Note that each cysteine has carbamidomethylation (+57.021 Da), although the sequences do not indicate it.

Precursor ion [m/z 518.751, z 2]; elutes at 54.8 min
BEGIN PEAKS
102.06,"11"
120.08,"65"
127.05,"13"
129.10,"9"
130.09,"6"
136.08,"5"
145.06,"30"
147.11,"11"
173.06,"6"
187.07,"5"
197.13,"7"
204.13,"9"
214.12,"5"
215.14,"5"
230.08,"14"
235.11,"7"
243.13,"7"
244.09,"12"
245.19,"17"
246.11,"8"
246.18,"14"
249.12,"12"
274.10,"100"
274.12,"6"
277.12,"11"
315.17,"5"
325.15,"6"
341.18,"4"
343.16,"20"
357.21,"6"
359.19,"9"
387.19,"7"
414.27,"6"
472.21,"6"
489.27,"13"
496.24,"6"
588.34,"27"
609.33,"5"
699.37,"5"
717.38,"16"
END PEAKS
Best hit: GDFEVNEVK
Estimated confidence: 99%
Mods: none
Chemical formula: C45H69N11O17
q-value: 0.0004
From protein: Proline--tRNA ligase (proS, Q8RIE2)
Precursor neutral mass: 1035.487 Da
Assigned peaks:
mz,ion
120.08,Imm-F
145.06,a2
588.34,y5
343.16,int. EVN
717.38,y6
246.18,y2
489.27,y4
147.11,y1
102.06,Imm-E
129.10,y1-H2O
359.19,y6²⁺
130.09,y1-NH3
173.06,b2
472.21,int. EVNE
357.21,y3-H2O
325.15,int. EVN-H2O
699.37,y6-H2O

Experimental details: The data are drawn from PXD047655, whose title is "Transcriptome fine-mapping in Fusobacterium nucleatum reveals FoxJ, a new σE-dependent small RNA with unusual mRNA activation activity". Source species: Fusobacterium nucleatum subsp. nucleatum ATCC 23726. Conditions of this sample: strain: ATCC 23726; material: cells; genome: NZ_CP028109.1. Peptides were produced with trypsin as the protease. Measured on Orbitrap Fusion (HCD).